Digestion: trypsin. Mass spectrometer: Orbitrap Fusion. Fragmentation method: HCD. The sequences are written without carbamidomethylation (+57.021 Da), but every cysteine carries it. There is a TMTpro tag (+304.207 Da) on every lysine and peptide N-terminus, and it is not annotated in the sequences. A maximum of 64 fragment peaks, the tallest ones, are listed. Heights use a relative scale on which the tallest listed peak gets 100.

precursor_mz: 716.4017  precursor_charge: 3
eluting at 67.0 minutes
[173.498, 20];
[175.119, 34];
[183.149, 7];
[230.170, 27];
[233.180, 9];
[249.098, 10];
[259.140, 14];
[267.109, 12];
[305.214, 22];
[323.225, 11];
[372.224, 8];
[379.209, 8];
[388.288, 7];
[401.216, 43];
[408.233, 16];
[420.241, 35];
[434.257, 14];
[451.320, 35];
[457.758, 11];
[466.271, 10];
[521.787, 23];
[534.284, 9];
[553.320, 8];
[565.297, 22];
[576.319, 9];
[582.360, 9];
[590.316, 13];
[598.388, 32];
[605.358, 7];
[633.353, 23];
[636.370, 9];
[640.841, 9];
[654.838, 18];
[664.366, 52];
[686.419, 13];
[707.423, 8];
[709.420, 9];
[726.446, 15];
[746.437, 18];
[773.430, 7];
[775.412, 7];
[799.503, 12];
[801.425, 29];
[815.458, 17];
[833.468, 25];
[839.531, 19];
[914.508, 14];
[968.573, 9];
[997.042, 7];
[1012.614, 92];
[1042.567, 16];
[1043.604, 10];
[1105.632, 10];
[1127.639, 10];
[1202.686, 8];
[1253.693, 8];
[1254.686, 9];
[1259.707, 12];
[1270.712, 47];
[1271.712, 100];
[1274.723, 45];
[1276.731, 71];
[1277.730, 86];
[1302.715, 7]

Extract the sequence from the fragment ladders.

Precursor: m/z 716.4017; charge: 3+; neutral mass: 2146.183 Da.

Reading from the C-terminal end, the y series starts at water plus a proton (19.018):
y1 451.320: +432.302 = K(+304.21)
y2 598.388: +147.068 = F
y3 726.446: +128.058 = Q
y4 839.531: +113.085 = L/I
y5 968.573: +129.042 = E
y6 1105.632: +137.059 = H
From the end of the y ladder to the whole peptide (MH+): 1041.56 = a gap (residues unknown)

The b-ion series, read from the N-terminus, with a start of 1.007 (one proton):
b1 434.257: +433.250 = E with the terminal +304.21
b2 565.297: +131.040 = M
b3 664.366: +99.069 = V
b4 801.425: +137.059 = H
b5 914.508: +113.083 = L/I
b6 1042.567: +128.059 = Q

EMVHLQHELQFK matches; calculated mass 2146.185 Da. Note that the steps do not separate L from I.

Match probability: 99%
Fragment assignments: whole tag (305.21) | internal HLQ (379.21) | b4^2 (401.22) | b1 (434.26) | y1 (451.32) | b5^2 (457.76) | b6^2 (521.79) | y6^2 (553.32) | b2 (565.30) | b7^2 (590.32) | y2 (598.39) | a3 (636.37) | b8^2 (654.84) | b3 (664.37) | y3-NH3 (709.42) | y3 (726.45) | a4 (773.43) | b10^2 (775.41) | b4 (801.43) | y4 (839.53) | b5 (914.51) | y5 (968.57) | b6 (1042.57) | y6 (1105.63)
Likely co-fragmented peptide: DGGVLSPILTR/2 at m/z 716.43, with y1 (175.12) | b3 (534.28) | b4 (633.35) | y6 (686.42) | b5 (746.44) | y7 (799.50) | b6 (833.47) | y10 (1012.61) | b8 (1043.60)